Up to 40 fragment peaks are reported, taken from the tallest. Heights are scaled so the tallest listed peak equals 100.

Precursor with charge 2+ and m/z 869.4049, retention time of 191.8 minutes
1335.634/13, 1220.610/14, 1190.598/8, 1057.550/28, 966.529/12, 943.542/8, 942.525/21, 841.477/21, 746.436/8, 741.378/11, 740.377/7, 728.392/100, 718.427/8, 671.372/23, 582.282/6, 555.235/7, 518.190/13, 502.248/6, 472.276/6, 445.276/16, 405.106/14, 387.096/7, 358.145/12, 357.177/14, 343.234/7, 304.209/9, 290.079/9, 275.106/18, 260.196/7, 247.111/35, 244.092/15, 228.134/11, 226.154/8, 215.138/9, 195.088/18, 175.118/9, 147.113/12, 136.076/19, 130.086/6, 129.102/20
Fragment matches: 147.113: y1; 260.196: y2; 445.276: y5; 671.372: y7; 728.392: y8; 841.477: y9; 942.525: y10; 1057.550: y11; 1220.610: y12; 1335.634: y13; 275.106: b2; 518.190: b4; 129.102: y1-H2O; 130.086: y1-NH3; 247.111: a2; 215.138: internal TI; 244.092: internal QD; 290.079: internal C[+58.0055]Q; 405.106: internal C[+58.0055]QD; 136.076: imm Y
Interpretation: LC[+58.0055]QDYDTIGPEGGALK
Reliability: near certain, 99%
Modifications: carboxymethylation on C2
Calculated mass: 1736.7927 Da
Mass error: +1.5 ppm
Protein match: Ankyrin-1 (ANK1, F6Y871)
Position in protein: 1102-1117
Species: Callithrix jacchus

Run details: The study's record names Callithrix jacchus and Mus musculus. Recorded for this sample: health: normal; time: adult; extract: postsynaptic density fraction. The digestion used trypsin. Acquisition: HCD on Q Exactive HF-X.